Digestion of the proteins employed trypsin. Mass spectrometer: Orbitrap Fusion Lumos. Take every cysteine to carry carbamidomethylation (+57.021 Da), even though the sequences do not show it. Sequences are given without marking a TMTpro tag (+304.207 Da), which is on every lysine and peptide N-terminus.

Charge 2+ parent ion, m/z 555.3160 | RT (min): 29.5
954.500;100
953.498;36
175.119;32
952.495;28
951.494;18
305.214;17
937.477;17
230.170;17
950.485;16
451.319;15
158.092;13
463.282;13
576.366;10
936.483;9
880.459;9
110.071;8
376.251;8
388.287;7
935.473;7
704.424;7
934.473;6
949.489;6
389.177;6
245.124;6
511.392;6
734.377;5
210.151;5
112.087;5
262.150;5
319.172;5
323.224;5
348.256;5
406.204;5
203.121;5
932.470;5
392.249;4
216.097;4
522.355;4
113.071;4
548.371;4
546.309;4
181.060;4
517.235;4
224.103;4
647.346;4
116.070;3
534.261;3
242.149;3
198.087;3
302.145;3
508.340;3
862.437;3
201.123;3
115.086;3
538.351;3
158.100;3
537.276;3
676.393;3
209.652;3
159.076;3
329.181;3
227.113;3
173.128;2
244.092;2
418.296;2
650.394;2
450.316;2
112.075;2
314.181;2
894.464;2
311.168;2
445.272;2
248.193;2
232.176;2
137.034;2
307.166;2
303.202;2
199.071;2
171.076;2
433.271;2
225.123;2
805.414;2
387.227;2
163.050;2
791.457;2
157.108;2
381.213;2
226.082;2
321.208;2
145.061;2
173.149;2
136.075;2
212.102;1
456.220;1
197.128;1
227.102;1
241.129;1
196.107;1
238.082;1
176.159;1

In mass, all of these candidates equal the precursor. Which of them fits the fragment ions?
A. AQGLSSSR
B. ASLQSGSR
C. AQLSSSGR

ASLQSGSR, labeled B.

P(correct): 0.99
Ion assignments:
- y1+, 175.119
- y2+, 262.150
- y3+, 319.172
- y4+, 406.204
- y5+, 534.261
- y6+, 647.346
- y7+, 734.377
- b1+, 376.251
- b2+, 463.282
- b3+, 576.366
- b4+, 704.424
- b5+, 791.457
- y1-H2O+, 157.108
- y1-NH3+, 158.092
- y2-NH3+, 245.124
- y3-NH3+, 302.145
- y4-NH3+, 389.177
- y5-NH3+, 517.235
- b2-H2O+, 445.272
- a1+, 348.256
- a3+, 548.371
- p-H2O++, 546.309
- SLQ-H2O internal, 311.168
- SLQ internal, 329.181
- immonium R-NH3, 112.087
- intact tag, 305.214